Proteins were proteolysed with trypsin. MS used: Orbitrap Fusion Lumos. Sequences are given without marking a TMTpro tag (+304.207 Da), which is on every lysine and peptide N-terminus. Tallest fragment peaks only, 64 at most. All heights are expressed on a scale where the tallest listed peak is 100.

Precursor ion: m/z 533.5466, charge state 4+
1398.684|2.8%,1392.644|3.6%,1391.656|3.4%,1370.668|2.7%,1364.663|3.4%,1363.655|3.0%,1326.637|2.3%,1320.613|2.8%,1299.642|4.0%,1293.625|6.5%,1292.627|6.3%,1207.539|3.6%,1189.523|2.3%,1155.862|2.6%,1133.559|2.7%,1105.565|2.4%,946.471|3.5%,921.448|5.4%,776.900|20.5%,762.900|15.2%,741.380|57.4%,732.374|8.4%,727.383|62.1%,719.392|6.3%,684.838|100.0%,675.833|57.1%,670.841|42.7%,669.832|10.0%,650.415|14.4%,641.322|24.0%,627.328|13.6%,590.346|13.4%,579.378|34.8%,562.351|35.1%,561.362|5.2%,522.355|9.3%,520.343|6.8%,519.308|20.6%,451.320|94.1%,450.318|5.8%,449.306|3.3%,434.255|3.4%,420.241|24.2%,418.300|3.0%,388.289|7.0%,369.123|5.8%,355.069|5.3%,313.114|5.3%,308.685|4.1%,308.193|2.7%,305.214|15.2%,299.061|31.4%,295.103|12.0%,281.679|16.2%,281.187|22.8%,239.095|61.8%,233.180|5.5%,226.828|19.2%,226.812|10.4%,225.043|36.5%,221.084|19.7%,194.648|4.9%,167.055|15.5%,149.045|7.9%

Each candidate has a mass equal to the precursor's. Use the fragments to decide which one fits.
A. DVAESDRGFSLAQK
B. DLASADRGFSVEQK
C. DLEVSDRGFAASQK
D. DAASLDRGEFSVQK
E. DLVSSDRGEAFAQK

DVAESDRGFSLAQK, listed as A. Ion matches (b and y): 12 for A, 4 for B, 4 for C, 4 for D and 6 for E.

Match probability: 0.99
Labelled peaks: 281.679 (y2-NH3^2), 305.214 (cleaved tag), 420.241 (b1), 451.320 (y1), 519.308 (b2), 562.351 (a3), 579.378 (y2), 590.346 (b3), 641.322 (b9^2), 650.415 (y3), 675.833 (b10-H2O^2), 684.838 (b10^2), 719.392 (b4), 732.374 (b11-H2O^2), 741.380 (b11^2), 762.900 (y11-NH3^2), 776.900 (b12^2), 921.448 (b6)